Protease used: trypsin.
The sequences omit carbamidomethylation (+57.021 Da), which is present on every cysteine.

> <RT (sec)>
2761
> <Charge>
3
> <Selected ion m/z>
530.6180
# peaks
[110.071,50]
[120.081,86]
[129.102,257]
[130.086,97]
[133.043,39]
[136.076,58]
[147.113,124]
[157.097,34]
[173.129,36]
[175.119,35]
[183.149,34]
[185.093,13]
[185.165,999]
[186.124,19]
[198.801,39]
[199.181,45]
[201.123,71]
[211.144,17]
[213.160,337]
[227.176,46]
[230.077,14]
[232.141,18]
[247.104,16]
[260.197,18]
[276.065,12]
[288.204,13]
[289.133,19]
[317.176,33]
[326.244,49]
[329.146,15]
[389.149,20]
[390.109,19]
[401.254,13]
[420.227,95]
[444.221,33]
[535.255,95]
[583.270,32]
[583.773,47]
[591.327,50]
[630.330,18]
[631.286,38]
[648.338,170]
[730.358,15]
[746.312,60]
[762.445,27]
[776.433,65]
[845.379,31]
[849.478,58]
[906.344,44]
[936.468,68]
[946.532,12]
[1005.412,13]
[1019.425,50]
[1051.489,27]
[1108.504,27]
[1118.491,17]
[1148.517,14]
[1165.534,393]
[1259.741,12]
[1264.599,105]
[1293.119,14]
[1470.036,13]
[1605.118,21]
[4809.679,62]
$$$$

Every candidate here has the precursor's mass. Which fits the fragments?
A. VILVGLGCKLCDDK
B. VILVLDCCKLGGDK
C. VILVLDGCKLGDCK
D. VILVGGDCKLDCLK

D.

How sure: 99%
Annotation:
- y(1)-H2O, 129.102
- y(1)-NH3, 130.086
- immonium C(cam), 133.043
- y(1), 147.113
- internal-VG, 157.097
- a(2), 185.165
- internal-IL-CO, 199.181
- b(2), 213.160
- internal-IL, 227.176
- internal-GGD, 230.077
- y(2), 260.197
- internal-DC, 276.065
- internal-CK, 289.133
- b(3), 326.244
- internal-VGGD, 329.146
- internal-LDC, 389.149
- internal-GGDC, 390.109
- y(3), 420.227
- y(4), 535.255
- y(10)^2+, 583.270
- y(5)-H2O, 630.330
- y(5), 648.338
- y(6), 776.433
- y(7), 936.468
- y(8), 1051.489
- y(9), 1108.504
- y(10)-NH3, 1148.517
- y(10), 1165.534
- y(11), 1264.599